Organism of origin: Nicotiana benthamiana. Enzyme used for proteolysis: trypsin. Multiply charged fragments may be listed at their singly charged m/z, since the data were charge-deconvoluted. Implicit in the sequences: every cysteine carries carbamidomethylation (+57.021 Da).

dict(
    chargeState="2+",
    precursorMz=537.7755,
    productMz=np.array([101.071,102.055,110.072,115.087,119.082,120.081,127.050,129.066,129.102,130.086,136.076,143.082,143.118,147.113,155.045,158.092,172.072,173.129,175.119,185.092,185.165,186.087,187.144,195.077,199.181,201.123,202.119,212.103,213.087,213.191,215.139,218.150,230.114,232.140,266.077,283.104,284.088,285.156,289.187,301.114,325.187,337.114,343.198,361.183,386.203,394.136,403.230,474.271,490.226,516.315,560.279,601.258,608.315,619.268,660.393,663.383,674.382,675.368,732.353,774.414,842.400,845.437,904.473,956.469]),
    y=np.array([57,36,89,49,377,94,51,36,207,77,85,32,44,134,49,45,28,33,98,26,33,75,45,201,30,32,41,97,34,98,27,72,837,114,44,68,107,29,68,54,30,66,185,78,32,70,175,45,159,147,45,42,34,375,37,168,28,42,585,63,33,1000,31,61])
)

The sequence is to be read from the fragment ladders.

The precursor at m/z 537.7755, charge 2+, has a neutral mass of 1073.536 Da.

For the y series, read from the C-terminus and start from water plus a proton (19.018):
y1 175.119: +156.101 = R
y2 232.140: +57.021 = G
y3 361.183: +129.043 = E
y4 490.226: +129.043 = E
y5 619.268: +129.042 = E
y6 732.353: +113.085 = L/I
y7 845.437: +113.084 = L/I
Final y -> MH+: 229.11 = a mass that would fit Q + T

The b ions, taken from the N-terminus, build up from a proton (1.007):
b2 230.114: +229.107 = a mass that would fit Q + T
b3 343.198: +113.084 = L/I

So far the sequence reads [gap 229.107]LLEEEGR, with masses in place of the unread parts. L stands for leucine or isoleucine, which have the same mass.

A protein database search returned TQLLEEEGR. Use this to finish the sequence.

- TQ: calculated 229.106, observed 229.107
Whole peptide: calculated 1073.535 Da, measured 1073.536.

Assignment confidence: 0.99
Fragment ions: [(175.119, "y1"), (232.140, "y2"), (361.183, "y3"), (490.226, "y4"), (619.268, "y5"), (732.353, "y6"), (845.437, "y7"), (230.114, "b2"), (343.198, "b3"), (158.092, "y1-NH3"), (601.258, "y5-H2O"), (956.469, "y8-NH3"), (212.103, "b2-H2O"), (213.087, "b2-NH3"), (325.187, "b3-H2O"), (202.119, "a2"), (101.071, "Q immonium"), (102.055, "E immonium")]